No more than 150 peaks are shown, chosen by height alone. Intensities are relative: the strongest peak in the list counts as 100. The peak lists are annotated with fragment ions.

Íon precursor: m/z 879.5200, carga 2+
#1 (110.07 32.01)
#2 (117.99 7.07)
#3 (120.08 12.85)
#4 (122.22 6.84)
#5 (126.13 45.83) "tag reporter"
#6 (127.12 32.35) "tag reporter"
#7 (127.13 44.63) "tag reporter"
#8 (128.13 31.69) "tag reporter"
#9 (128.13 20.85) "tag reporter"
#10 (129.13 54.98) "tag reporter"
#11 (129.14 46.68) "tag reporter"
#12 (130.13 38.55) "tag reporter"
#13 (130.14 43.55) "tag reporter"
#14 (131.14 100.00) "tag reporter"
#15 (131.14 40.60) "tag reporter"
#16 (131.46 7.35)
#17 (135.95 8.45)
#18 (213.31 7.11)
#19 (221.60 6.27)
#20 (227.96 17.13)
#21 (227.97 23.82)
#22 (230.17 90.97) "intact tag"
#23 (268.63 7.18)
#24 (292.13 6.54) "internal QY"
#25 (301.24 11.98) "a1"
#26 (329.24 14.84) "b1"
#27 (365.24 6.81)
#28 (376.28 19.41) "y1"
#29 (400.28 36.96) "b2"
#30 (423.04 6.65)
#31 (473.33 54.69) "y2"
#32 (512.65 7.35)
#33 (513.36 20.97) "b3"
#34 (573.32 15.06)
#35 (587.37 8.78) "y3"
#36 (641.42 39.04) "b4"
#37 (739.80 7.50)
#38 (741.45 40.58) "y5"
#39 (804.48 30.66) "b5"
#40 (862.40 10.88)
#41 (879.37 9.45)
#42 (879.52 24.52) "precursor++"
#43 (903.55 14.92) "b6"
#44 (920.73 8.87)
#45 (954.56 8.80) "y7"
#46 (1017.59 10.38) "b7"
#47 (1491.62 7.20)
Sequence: [TMT6plex]-VAIQYVNPGNPK[TMT6plex]
Conf.: 99%
PTMs: a TMT 6/10/11-plex tag on the N-terminus and a TMT 6/10/11-plex tag on K12
Calculated monoisotopic mass: 1757.0241 Da
Precursor mass error: +0.7 ppm
Share of listed intensity explained: 81%
Bonds covered: 10 of 11
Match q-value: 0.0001
Taxon: Drosophila melanogaster
Precursor neutral mass: 1757.025 Da
Order taken from the database: P8-G9

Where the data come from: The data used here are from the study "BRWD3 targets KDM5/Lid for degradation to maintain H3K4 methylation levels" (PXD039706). Sample origin: Drosophila melanogaster. The sample: material: embryos; time: 18-24 h after egg laying; extract: anti-HA immunoprecipitation; mixed conditions: BRWD3-HA IP and Oregon-R control IP, 3 replicates each. Cleaved with trypsin. Fragment spectra were generated by HCD and measured on Orbitrap Fusion.